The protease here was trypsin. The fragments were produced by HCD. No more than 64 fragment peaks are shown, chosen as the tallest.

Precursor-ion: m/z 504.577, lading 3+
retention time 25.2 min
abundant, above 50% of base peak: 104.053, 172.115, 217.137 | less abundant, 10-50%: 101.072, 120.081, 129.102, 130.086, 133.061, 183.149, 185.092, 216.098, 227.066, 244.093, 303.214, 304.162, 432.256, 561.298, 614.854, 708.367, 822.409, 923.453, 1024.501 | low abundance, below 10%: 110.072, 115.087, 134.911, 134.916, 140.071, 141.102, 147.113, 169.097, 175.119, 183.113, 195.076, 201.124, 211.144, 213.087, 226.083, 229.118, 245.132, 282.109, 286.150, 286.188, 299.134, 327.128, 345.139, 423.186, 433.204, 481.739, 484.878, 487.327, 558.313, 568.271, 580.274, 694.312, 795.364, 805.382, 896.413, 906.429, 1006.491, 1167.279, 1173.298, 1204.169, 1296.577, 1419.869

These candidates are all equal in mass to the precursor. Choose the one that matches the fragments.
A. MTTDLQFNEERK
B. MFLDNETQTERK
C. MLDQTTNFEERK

C: MLDQTTNFEERK.

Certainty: very high, 99%
Fragment assignments: 101.07 = immonium Q, 104.05 = immonium M, 120.08 = immonium F, 129.10 = y1-H2O, 130.09 = y1-NH3, 147.11 = y1, 201.12 = internal LD-CO, 216.10 = internal TN, 217.14 = a2, 229.12 = internal LD, 244.09 = internal DQ, 245.13 = b2, 286.15 = internal ER, 286.19 = y2-NH3, 303.21 = y2, 327.13 = internal DQT-H2O, 345.14 = internal DQT, 432.26 = y3, 561.30 = y4, 568.27 = y9-NH3^2+, 708.37 = y5, 805.38 = y6-NH3, 822.41 = y6, 906.43 = y7-NH3, 923.45 = y7, 1006.49 = y8-H2O, 1024.50 = y8